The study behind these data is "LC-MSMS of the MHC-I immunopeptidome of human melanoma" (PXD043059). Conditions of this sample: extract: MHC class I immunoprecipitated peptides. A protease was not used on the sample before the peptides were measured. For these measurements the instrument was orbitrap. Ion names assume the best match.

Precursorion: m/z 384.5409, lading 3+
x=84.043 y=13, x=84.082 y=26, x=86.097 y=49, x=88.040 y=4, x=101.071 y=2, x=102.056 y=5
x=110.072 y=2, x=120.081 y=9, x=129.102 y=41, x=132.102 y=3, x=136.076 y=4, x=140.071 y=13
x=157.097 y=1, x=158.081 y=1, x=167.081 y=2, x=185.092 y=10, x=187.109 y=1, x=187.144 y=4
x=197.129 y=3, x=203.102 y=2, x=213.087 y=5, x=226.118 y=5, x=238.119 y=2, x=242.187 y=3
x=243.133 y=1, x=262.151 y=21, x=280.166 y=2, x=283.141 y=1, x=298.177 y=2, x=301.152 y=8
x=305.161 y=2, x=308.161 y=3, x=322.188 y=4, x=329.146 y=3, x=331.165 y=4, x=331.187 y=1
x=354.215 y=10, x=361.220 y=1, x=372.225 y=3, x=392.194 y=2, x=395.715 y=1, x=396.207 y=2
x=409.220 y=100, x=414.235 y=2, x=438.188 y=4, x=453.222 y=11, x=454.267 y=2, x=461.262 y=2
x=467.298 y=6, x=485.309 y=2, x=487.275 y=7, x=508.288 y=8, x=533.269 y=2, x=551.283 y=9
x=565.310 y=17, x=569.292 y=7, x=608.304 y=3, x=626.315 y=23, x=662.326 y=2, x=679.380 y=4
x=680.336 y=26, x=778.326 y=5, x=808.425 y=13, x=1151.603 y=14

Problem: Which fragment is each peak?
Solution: 84.082 -> immonium K-NH3 | 86.097 -> immonium L/I | 88.040 -> immonium D | 102.056 -> a1 | 120.081 -> immonium F | 129.102 -> int(GV-CO) | 157.097 -> int(GV) | 187.109 -> int(VS) | 203.102 -> a2 | 213.087 -> b2-H2O | 242.187 -> int(IK) | 301.152 -> int(KDG) | 305.161 -> y2-NH3 | 322.188 -> y2 | 392.194 -> y3-NH3 | 395.715 -> y7-H2O^2 | 396.207 -> y7-NH3^2 | 409.220 -> y3 | 414.235 -> int(IKDG) | 454.267 -> b4-H2O | 461.262 -> y8^2 | 508.288 -> y4 | 565.310 -> y5 | 569.292 -> b5-H2O | 626.315 -> b6-H2O | 662.326 -> y6-H2O | 680.336 -> y6 | 808.425 -> y7 | 1151.603 -> precursor

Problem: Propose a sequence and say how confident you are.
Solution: ETIKDGVSRF
Estimated probability: 99%

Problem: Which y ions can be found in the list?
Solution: y2, y3, y4, y5, y6, y7 and y8.